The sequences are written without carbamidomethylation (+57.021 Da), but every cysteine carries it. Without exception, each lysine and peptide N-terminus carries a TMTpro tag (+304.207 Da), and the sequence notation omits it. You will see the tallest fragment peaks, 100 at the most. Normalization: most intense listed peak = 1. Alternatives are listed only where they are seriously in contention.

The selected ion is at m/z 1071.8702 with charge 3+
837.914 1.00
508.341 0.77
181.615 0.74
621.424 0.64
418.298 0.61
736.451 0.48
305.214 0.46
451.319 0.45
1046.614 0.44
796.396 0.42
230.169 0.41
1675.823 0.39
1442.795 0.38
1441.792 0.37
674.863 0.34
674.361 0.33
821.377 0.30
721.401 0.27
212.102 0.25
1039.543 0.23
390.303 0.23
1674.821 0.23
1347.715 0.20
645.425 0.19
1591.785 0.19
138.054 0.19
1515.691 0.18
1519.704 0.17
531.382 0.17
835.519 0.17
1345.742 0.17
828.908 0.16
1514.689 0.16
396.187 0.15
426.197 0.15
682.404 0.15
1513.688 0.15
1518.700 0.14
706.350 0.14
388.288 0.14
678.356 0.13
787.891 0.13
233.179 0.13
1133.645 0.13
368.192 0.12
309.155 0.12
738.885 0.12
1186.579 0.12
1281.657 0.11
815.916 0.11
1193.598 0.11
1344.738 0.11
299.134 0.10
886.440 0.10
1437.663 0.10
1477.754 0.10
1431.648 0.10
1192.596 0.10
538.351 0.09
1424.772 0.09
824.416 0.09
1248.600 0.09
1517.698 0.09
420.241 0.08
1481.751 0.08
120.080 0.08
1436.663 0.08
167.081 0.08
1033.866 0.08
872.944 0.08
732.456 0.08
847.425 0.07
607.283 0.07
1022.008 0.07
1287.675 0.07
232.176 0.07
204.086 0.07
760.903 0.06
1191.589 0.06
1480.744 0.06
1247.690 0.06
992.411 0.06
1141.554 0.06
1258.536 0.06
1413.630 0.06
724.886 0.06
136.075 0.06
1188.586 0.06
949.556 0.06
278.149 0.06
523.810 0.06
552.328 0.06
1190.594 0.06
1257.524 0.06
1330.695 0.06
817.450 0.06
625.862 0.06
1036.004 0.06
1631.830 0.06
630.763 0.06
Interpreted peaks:
y1	451.319
y2	508.341
y3	621.424
y4	736.451
y5	835.519
y6	949.556
y7	1046.614
y7++	523.810
y8	1133.645
y9	1247.690
y10	1344.738
y11	1441.792
y11++	721.401
b1	418.298
b2	531.382
b3	645.425
b4	732.456
b7++	552.328
b9	1347.715
b9++	674.361
b10++	738.885
b11	1591.785
b11++	796.396
y11-NH3	1424.772
b9-NH3	1330.695
b12-H3PO4	1674.821
b12-H3PO4++	837.914
b13-H3PO4++	886.440
b19-H3PO4++	1190.594
a1	390.303
int PN	212.102
int PNS	299.134
int PPN	309.155
int PPNS	396.187
int PNVD	426.197
int PPNSPN	607.283
whole tag	305.214
b9++ isotope	674.863
y10 isotope	1345.742
y11 isotope	1442.795
b12-H3PO4 isotope	1675.823
Suggested sequence: LLNSTNREDEDT(+79.97)PPNSPNVDLGK
P(correct): 99%
PTMs: phosphorylation on T12
Chemical formula: C120[13C]14H220N33[15N]4O51P
Error: +1.2 ppm
Matched intensity: 61%
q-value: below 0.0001
Protein's organism: Homo sapiens
Observed mass: 3212.589 Da

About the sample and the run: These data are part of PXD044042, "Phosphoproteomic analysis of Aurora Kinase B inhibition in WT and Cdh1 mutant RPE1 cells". The sample comes from Homo sapiens. Recorded for this sample: strain: RPE1; material: cells; tmt mix: wild type and Cdh1 mutant, barasertib and untreated. Protease used: trypsin. These are HCD spectra acquired on Orbitrap Eclipse.